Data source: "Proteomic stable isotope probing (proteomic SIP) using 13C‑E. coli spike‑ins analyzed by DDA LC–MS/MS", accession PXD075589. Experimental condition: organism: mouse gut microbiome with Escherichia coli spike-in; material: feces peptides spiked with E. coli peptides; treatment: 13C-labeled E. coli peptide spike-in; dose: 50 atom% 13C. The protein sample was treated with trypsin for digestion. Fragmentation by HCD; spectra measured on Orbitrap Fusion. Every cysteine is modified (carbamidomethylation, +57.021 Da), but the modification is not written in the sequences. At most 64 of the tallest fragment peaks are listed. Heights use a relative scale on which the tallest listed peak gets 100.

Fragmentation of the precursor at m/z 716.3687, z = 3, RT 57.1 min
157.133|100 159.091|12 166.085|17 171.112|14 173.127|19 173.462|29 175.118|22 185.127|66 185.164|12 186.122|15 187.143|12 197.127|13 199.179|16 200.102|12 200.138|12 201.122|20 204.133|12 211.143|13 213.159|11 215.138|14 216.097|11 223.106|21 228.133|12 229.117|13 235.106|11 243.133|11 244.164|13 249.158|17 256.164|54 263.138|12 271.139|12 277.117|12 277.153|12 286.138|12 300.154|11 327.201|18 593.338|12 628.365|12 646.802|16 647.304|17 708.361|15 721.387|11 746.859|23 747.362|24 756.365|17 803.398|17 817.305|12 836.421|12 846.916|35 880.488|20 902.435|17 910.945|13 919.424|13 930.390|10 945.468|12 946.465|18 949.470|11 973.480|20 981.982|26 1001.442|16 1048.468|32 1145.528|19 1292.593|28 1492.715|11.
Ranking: {"AIAAQSLSIFGDHQDIYAAR": "99%"}
PTMs: none
Error: +1.7 ppm
Neutral mass: 2146.084 Da
Fragment annotation: 157.13: a2, 173.13: internal-SL-28, 175.12: y1, 185.13: b2, 200.10: internal-AQ, 201.12: internal-SL, 216.10: internal-QS, 229.12: internal-DI, 235.11: internal-YA, 249.16: internal-IY-28, 256.16: b3, 271.14: internal-AAQ, 277.15: internal-IY, 327.20: b4, 593.34: y5, 646.80: y11^2, 647.30: y11^2 M+1, 708.36: y6, 746.86: y13^2, 747.36: y13^2 M+1, 803.40: y14^2, 836.42: y7, 846.92: y15^2, 902.44: y16-17^2, 910.95: y16^2, 946.47: y17^2, 973.48: y8, 981.98: y18^2, 1145.53: y10, 1292.59: y11, 1492.72: y13